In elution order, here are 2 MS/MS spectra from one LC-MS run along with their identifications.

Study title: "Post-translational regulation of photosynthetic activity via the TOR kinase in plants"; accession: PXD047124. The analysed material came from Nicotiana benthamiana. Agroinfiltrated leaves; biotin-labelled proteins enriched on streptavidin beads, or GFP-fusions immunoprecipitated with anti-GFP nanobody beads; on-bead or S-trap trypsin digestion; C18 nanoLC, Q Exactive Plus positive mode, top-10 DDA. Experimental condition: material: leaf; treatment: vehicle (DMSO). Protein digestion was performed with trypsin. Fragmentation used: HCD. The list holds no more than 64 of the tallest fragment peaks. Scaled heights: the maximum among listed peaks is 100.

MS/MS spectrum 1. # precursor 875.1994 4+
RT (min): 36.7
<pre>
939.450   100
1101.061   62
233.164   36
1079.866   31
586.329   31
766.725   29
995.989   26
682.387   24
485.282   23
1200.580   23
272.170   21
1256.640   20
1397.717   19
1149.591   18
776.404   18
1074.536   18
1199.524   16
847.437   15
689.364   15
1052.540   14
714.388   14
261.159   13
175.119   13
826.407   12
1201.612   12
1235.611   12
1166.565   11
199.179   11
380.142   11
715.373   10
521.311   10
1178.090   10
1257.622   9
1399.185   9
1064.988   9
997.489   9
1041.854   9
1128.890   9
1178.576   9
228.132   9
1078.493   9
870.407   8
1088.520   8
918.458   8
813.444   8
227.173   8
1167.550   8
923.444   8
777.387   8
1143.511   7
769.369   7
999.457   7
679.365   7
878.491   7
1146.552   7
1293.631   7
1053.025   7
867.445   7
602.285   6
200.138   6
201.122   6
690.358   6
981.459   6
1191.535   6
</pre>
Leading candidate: IFNGSGKPIDNGPPILPEAYRDISGSSINPSER (prob. 90%)
PTMs: none | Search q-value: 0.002 | Neutral mass: 3496.768 Da | Order taken from the database: G4-K7, P8-N11, P17-E18, A19-D22, I23-S27, N29-E32
Fragment ions:
- 175.119: y1
- 199.179: internal-IL-CO
- 200.138: internal-IN-CO
- 201.122: internal-IS
- 227.173: internal-IL
- 228.132: internal-IN
- 233.164: a2
- 261.159: b2
- 602.285: y5
- 715.373: y6
- 766.725: y21+++
- 826.407: y15++
- 939.450: y17++
- 995.989: y18++
- 1041.854: y30+++
- 1052.540: y19++
- 1079.866: y31+++
- 1101.061: y20++
- 1128.890: y32+++
- 1146.552: y11
- 1149.591: y21++
- 1178.090: y22++
- 1200.580: b12
- 1397.717: y26++

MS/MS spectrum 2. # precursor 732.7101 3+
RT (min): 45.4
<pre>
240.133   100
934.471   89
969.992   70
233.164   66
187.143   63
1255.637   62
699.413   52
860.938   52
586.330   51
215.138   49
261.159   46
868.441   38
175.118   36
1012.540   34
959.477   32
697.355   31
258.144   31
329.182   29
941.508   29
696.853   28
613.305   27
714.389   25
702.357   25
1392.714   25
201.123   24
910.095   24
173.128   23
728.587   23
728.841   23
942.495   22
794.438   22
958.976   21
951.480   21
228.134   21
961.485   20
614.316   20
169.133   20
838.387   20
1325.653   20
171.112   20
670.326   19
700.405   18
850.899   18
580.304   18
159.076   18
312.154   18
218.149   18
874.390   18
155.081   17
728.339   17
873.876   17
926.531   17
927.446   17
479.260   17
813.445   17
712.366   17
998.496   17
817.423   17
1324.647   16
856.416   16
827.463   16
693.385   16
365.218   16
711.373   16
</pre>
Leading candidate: GTVAFSAGLHGWAFTLTNFAK (prob. 99%)
PTMs: none | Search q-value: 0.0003 | Neutral mass: 2195.108 Da | Order taken from the database: G1-T2, A7-L9, H10-G11, A20-K21
Fragment ions:
- 159.076: b2
- 171.112: internal-VA
- 187.143: internal-TL-CO
- 201.123: y2-NH3
- 215.138: internal-TL
- 218.149: y2
- 240.133: y4++
- 258.144: b3
- 329.182: b4
- 365.218: y3
- 479.260: y4
- 580.304: y5
- 693.385: y6
- 696.853: y12++
- 697.355: y12++ 13C
- 794.438: y7
- 817.423: y15++
- 860.938: y16++
- 934.471: y17++
- 941.508: y8
- 961.485: y18-NH3++
- 969.992: y18++
- 998.496: b11
- 1012.540: y9
- 1392.714: y12